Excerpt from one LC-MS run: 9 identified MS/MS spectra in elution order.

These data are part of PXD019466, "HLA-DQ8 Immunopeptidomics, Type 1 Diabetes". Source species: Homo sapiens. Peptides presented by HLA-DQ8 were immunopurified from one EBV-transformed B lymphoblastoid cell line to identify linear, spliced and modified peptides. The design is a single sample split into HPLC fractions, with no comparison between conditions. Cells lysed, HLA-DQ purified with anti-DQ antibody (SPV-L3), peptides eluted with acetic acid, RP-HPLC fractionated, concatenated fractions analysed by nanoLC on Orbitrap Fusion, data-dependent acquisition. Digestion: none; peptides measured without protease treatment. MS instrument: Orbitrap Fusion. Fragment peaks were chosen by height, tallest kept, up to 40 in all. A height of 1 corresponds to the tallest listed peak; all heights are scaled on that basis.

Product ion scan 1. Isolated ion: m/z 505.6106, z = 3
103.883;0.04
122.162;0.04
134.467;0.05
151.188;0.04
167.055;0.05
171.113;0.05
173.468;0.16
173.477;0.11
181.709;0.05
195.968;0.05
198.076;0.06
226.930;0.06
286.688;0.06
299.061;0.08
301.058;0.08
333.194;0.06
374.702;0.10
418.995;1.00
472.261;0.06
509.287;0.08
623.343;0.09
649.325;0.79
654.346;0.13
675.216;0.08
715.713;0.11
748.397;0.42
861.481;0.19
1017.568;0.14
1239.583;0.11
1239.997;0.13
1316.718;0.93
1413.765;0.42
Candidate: TPAEVGVLVGKDRSS
How sure: 99%
Protein match: Profilin-1 (PFN1, P07737) | Position in protein: 44-58
Fragment matches: 171.113 -> a2, 374.702 -> y7^2+, 472.261 -> y9-NH3^2+, 509.287 -> y10^2+, 623.343 -> y12^2+, 649.325 -> y6, 654.346 -> b7, 748.397 -> y7, 861.481 -> y8, 1017.568 -> y10, 1316.718 -> y13, 1413.765 -> y14

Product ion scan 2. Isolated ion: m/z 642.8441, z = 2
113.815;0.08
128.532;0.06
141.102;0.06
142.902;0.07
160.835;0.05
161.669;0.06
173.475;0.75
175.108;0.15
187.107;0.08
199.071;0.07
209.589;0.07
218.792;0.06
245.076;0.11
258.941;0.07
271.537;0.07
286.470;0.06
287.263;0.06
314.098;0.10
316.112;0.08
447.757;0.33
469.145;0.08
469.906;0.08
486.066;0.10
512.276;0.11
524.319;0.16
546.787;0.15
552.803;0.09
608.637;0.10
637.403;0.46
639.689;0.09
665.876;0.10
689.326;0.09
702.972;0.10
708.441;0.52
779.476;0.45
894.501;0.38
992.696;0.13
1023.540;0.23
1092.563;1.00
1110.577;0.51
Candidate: APGKGILAADESVG
How sure: 99%
Protein match: Fructose-bisphosphate aldolase C (ALDOC, P09972) | Position in protein: 25-38
Fragment matches: 141.102 -> a2, 175.108 -> y2, 187.107 -> SV internal, 245.076 -> DE internal, 316.112 -> ADE internal, 447.757 -> b10^2+, 512.276 -> b11^2+, 524.319 -> b6, 546.787 -> b12-H2O^2+, 637.403 -> b7, 708.441 -> b8, 779.476 -> b9, 894.501 -> b10, 1023.540 -> b11, 1092.563 -> b12-H2O, 1110.577 -> b12

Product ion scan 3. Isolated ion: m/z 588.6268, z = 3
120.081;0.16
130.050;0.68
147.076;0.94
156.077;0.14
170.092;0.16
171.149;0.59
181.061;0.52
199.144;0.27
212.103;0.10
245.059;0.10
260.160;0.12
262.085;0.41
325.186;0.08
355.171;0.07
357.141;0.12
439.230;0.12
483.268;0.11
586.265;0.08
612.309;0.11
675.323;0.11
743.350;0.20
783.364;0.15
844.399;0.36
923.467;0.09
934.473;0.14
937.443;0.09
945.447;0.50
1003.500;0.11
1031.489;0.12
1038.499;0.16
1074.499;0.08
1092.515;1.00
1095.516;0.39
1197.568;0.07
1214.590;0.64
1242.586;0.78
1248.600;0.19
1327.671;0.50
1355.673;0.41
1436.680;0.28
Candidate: VVESTGVFTTMEKAGAH
How sure: 99%
Protein match: Glyceraldehyde-3-phosphate dehydrogenase (GAPDH, P04406) | Position in protein: 95-111
Fragment matches: 120.081 -> imm F, 156.077 -> y1, 171.149 -> a2, 199.144 -> b2, 355.171 -> y4, 483.268 -> y5, 612.309 -> y6, 675.323 -> y13^2+, 743.350 -> y7, 783.364 -> y15^2+, 844.399 -> y8, 945.447 -> y9, 1003.500 -> b10-H2O, 1074.499 -> y10-H2O, 1092.515 -> y10, 1248.600 -> y12, 1436.680 -> y14

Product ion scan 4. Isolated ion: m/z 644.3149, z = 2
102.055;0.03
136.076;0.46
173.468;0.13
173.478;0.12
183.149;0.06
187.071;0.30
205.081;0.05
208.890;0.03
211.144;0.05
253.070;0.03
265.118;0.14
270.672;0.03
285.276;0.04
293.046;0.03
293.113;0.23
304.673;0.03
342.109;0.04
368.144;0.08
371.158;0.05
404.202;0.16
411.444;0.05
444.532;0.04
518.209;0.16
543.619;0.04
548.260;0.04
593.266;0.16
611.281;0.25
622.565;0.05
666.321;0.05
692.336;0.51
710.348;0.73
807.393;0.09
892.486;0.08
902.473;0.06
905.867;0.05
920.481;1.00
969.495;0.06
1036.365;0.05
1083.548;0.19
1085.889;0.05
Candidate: DGVTHTVPIYEG
How sure: 90%
Fragment matches: 102.055 -> imm E, 136.076 -> imm Y, 183.149 -> PI-CO internal, 187.071 -> y2-H2O, 205.081 -> y2, 211.144 -> PI internal, 265.118 -> YE-CO internal, 293.113 -> YE internal, 368.144 -> y3, 404.202 -> b8^2+, 593.266 -> b6-H2O, 611.281 -> b6, 692.336 -> b7-H2O, 710.348 -> b7, 807.393 -> b8, 892.486 -> a9, 902.473 -> b9-H2O, 920.481 -> b9, 1083.548 -> b10

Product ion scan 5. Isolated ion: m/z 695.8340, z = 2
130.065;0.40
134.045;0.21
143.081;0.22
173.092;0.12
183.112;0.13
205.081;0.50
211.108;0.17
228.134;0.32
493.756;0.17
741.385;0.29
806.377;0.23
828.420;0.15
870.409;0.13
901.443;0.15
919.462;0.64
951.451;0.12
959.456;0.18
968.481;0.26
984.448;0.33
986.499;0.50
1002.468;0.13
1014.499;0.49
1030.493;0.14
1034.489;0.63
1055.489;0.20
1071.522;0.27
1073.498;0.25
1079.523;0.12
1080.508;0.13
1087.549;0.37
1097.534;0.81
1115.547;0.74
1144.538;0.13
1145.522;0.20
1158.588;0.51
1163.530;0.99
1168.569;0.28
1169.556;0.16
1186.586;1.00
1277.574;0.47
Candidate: LNEDLRSWTAAD
How sure: 99%
Fragment matches: 134.045 -> y1, 143.081 -> AA internal, 173.092 -> TA internal, 205.081 -> y2, 211.108 -> b2-NH3, 228.134 -> b2, 741.385 -> b6, 806.377 -> y7, 828.420 -> b7, 901.443 -> y8-H2O, 919.462 -> y8, 986.499 -> a8, 1014.499 -> b8, 1034.489 -> y9, 1087.549 -> a9, 1097.534 -> b9-H2O, 1115.547 -> b9, 1145.522 -> y10-H2O, 1158.588 -> a10, 1163.530 -> y10, 1168.569 -> b10-H2O, 1169.556 -> b10-NH3, 1186.586 -> b10, 1277.574 -> y11

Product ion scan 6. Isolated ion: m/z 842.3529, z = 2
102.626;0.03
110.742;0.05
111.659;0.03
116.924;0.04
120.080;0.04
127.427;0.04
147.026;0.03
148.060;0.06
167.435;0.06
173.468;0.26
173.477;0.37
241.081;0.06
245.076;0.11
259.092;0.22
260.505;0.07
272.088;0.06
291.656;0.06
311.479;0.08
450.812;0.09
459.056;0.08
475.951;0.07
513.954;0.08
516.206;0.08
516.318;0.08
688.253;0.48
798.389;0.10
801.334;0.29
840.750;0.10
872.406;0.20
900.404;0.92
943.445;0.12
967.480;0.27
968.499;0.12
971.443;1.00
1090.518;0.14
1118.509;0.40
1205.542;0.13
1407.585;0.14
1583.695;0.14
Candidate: RDEDGDLVAFSSDEE
How sure: 99%
Protein match: Sequestosome-1 (SQSTM1, Q13501) | Position in protein: 68-82
Fragment matches: 120.080 -> imm F, 148.060 -> y1, 245.076 -> DE internal, 259.092 -> y2-H2O, 516.206 -> b4, 688.253 -> b6, 801.334 -> b7, 872.406 -> a8, 900.404 -> b8, 943.445 -> a9, 971.443 -> b9, 1090.518 -> a10, 1118.509 -> b10, 1205.542 -> b11

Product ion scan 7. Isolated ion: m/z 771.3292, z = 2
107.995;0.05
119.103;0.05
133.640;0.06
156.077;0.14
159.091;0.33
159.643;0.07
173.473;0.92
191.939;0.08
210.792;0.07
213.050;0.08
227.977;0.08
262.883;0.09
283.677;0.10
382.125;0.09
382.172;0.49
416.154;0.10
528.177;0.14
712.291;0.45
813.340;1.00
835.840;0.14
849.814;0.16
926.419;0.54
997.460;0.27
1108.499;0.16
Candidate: DNWEAITGTGDPEH
How sure: 99%
Protein match: Cation-independent mannose-6-phosphate receptor (IGF2R, P11717) | Position in protein: 1389-1402
Fragment matches: 156.077 -> y1, 159.091 -> imm W, 213.050 -> b2-NH3, 382.172 -> y3, 416.154 -> b3, 528.177 -> b4-NH3, 712.291 -> y7, 813.340 -> y8, 926.419 -> y9, 997.460 -> y10, 1108.499 -> y11-H2O

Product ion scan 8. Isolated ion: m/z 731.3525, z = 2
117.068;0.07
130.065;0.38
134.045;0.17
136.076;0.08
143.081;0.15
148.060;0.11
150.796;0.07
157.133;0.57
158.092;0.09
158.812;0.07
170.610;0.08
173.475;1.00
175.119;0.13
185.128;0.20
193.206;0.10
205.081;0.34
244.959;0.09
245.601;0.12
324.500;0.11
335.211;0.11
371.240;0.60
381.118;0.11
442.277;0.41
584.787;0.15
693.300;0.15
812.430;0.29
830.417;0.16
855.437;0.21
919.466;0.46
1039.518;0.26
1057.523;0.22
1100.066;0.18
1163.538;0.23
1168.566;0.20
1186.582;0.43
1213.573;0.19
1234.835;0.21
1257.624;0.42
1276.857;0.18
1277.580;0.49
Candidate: ALNEDLRSWTAAD
How sure: 99%
Fragment matches: 134.045 -> y1, 143.081 -> AA internal, 157.133 -> a2, 185.128 -> b2, 205.081 -> y2, 584.787 -> b10-H2O^2+, 812.430 -> b7, 919.466 -> y8, 1163.538 -> y10, 1168.566 -> b10-H2O, 1186.582 -> b10, 1257.624 -> b11, 1277.580 -> y11

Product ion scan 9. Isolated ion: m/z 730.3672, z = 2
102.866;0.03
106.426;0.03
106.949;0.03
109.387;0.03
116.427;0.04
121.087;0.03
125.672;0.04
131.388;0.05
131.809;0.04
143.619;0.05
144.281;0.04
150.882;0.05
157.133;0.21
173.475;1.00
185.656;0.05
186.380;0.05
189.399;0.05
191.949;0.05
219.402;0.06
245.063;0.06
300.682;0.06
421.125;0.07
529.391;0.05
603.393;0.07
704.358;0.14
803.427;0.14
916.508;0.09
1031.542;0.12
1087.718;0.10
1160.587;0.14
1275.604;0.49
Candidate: AIDEDIVTRVAEE
How sure: 99%
Protein match: Torsin-1B (TOR1B, O14657) | Position in protein: 298-310
Fragment matches: 157.133 -> a2, 704.358 -> y6, 803.427 -> y7, 916.508 -> y8, 1031.542 -> y9, 1160.587 -> y10, 1275.604 -> y11